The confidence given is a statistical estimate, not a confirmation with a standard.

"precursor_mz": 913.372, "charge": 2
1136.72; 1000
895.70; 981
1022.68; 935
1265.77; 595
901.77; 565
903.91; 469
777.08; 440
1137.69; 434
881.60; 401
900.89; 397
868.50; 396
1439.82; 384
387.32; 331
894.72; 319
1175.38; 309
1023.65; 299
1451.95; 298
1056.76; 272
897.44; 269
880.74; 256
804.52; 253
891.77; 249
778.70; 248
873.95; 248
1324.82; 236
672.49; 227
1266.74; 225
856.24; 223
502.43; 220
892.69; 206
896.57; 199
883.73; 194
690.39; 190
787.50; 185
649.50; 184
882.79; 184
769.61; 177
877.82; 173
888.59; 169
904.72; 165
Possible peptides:
#1 DSATWENPM[Oxidation]EFDPDR, 0.99
Intensity explained: 60% | Bonds covered: 11 of 14 | Neutral mass: 1824.729 Da
Marked peaks:
1136.72; 1000 <y9>
895.70; 981 <?>
1022.68; 935 <y8>
1265.77; 595 <y10>
901.77; 565 <b8>
903.91; 469 <parent-H2O(2+)>
777.08; 440 <y12(2+)>
1137.69; 434 <y9+i>
881.60; 401 <?>
900.89; 397 <?>
868.50; 396 <?>
1439.82; 384 <b12>
387.32; 331 <y3>
894.72; 319 <?>
1175.38; 309 <?>
1023.65; 299 <y8+i>
1451.95; 298 <y11>
1056.76; 272 <?>
897.44; 269 <?>
880.74; 256 <?>
804.52; 253 <b7>
891.77; 249 <?>
778.70; 248 <y6>
873.95; 248 <?>
1324.82; 236 <b11>
672.49; 227 <b6-H2O>
1266.74; 225 <y10+i>
856.24; 223 <y14(2+)>
502.43; 220 <y4>
892.69; 206 <?>
896.57; 199 <?>
883.73; 194 <b8-H2O>
690.39; 190 <b6>
787.50; 185 <b7-NH3>
649.50; 184 <y5>
882.79; 184 <?>
769.61; 177 <?>
877.82; 173 <?>
888.59; 169 <?>
904.72; 165 <?>

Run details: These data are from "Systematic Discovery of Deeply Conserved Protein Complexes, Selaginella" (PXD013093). The sample originates from Selaginella moellendorffii. The protease here was trypsin. Run on Orbitrap Fusion Lumos. Fragment tolerance: 0.5 m/z.